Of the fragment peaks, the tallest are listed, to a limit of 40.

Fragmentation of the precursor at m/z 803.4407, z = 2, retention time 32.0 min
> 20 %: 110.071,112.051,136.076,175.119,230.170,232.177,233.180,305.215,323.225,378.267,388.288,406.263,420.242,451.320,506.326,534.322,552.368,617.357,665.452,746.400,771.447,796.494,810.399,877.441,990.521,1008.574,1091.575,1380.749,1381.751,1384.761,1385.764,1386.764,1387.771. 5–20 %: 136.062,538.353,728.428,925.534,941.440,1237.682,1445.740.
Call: (+304.21)-TQM(+15.99)EMLTK(+304.21) - 99%
Mods: a TMTpro tag on the N-terminus, oxidation on M3 and a TMTpro tag on K8 | Calculated monoisotopic mass: 1604.8763 Da | Mass error: -5.9 ppm | Bonds covered: 7 of 7 | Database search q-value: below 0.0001 | Protein match: DNA repair protein RAD50 (RAD50, Q92878) | Residues: 536-543 | Taxon: Homo sapiens | Neutral mass: 1604.867 Da | Residues the ladder does not order: none
Identified fragments:
- 305.215: intact tag
- 378.267: a1
- 406.263: b1
- 451.320: y1
- 506.326: a2
- 534.322: b2
- 552.368: y2
- 617.357: b3-CH4SO
- 665.452: y3
- 746.400: b4-CH4SO
- 771.447: p-CH4SO^2
- 796.494: y4
- 810.399: b4
- 877.441: b5-CH4SO
- 925.534: y5
- 941.440: b5
- 990.521: b6-CH4SO
- 1008.574: y6-CH4SO
- 1091.575: b7-CH4SO

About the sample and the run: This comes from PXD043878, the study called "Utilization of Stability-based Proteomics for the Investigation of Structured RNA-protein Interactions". This sample is of Homo sapiens origin. Sample conditions: strain: LNCaP; material: nuclear lysate. The protease used was trypsin. Instrument used: Orbitrap Exploris 480. Fragmentation used: HCD.